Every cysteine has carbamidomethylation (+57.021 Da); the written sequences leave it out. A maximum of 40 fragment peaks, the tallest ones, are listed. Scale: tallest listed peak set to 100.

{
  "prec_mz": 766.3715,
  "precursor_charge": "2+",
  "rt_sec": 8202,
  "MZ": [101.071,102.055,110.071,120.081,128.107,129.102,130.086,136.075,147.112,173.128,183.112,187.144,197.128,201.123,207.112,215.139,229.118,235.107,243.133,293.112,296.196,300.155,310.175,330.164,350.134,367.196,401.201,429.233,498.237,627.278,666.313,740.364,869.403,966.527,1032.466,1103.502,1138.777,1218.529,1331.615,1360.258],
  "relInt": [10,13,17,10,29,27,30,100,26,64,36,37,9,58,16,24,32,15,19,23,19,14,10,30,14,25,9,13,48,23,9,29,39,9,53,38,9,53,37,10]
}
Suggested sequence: VTLDAYELEMGYK
Certainty: 99%
Other possibilities: none in contention
Chemical formula: C69H106N14O23S | Theoretical neutral mass: 1530.7276 Da | Cleavages seen: 11 of 12 | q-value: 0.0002 | Residues whose order the peaks leave open: V1-T2
Annotated peaks:
y1 147.112
y2 310.175
y3 367.196
y4 498.237
y5 627.278
y6 740.364
y7 869.403
y8 1032.466
y9 1103.502
y10 1218.529
y11 1331.615
y11++ 666.313
b2 201.123
b4 429.233
y1-H2O 129.102
y1-NH3 130.086
b2-H2O 183.112
b3-H2O 296.196
a2 173.128
int TL-CO 187.144
int TL-H2O 197.128
int AY-CO 207.112
int TL 215.139
int LD 229.118
int AY 235.107
int EL 243.133
int YE 293.112
int LDA 300.155
int TLD 330.164
int DAY 350.134
int TLDA 401.201
imm(E) 102.055
imm(Y) 136.075

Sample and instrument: The analysed material came from Brugia malayi. The sample: material: whole worms; time: adult male; treatment: PNGase F deglycosylation in 18O water; extract: total tryptic peptides (no enrichment). Enzymatic digestion was performed using trypsin. Instrument used: Q Exactive.